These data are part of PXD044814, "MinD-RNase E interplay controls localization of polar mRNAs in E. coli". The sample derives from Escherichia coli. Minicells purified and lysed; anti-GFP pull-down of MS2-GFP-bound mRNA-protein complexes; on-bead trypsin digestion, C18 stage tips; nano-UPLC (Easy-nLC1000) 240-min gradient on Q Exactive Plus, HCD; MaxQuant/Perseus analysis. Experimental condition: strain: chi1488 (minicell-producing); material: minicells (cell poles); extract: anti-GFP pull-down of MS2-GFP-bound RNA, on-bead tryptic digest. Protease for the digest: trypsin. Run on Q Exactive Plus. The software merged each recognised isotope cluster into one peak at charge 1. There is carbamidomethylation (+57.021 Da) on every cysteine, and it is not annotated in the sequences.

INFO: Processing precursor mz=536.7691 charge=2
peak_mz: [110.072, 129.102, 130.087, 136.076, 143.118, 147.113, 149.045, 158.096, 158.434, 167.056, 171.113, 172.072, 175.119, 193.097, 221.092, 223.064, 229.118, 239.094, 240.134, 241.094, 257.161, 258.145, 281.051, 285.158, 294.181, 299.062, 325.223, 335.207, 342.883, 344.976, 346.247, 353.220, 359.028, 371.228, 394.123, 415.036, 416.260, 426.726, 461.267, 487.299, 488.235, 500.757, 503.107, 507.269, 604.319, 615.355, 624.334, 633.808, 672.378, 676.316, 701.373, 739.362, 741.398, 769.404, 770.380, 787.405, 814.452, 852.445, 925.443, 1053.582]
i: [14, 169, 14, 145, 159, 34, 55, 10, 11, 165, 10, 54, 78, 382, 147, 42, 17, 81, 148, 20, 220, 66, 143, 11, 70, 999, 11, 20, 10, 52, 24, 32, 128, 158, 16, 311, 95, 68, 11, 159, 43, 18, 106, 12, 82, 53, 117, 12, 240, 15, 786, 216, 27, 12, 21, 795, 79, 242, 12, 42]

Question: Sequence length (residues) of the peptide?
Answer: A total of 9 residues.

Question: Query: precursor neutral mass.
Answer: The neutral mass is 1071.524 Da, from (m/z − 1.00728) × 2.

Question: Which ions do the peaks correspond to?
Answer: {"y1": 147.113, "y3": 346.247, "y4": 461.267, "y5": 624.334, "y6": 739.362, "y7": 852.445, "y7^2": 426.726, "b2": 221.092, "y1-H2O": 129.102, "y1-NH3": 130.087, "a2": 193.097, "Y immonium": 136.076}

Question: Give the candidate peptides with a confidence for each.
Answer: GYLDYDAKK
Confidence: confident

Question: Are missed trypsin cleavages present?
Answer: n = 1; after K8.

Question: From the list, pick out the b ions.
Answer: b2.

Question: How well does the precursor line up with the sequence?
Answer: The m/z calculates to 536.7691, so the error is 0.0 ppm.